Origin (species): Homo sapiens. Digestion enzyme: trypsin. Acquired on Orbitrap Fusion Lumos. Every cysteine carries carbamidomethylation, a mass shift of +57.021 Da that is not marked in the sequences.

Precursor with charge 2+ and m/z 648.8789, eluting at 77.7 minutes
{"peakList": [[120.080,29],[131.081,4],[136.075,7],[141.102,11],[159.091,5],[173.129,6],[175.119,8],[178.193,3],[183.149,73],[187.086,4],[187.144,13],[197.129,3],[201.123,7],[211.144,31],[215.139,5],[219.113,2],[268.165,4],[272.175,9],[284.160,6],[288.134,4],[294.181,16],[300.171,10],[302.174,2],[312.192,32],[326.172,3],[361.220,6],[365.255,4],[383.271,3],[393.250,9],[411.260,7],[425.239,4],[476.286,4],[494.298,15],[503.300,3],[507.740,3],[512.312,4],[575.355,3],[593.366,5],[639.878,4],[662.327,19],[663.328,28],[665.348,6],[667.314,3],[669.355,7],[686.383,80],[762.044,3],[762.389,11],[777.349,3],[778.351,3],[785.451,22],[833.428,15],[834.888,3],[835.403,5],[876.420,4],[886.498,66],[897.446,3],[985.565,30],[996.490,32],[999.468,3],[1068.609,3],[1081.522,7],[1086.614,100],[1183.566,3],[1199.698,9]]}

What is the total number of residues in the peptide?
Number of residues: 12.

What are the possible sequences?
{"PITVTVPVEVSR": "99%"}

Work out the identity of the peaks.
int TV-CO: 173.129
y1: 175.119
a2: 183.149
int IT-CO: 187.144
int VP: 197.129
int TV: 201.123
b2: 211.144
int IT: 215.139
int TVT-H2O: 284.160
b3-H2O: 294.181
int TVT: 302.174
b3: 312.192
int PVE: 326.172
y3: 361.220
b4-H2O: 393.250
b4: 411.260
int VPVE: 425.239
b5-H2O: 494.298
b5: 512.312
b6-H2O: 593.366
p-H2O++: 639.878
y6-NH3: 669.355
y6: 686.383
y7: 785.451
y8: 886.498
y9: 985.565
y10-H2O: 1068.609
y10: 1086.614
y11: 1199.698

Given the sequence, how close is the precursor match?
The expected m/z is 648.8797, making the error -1.3 ppm.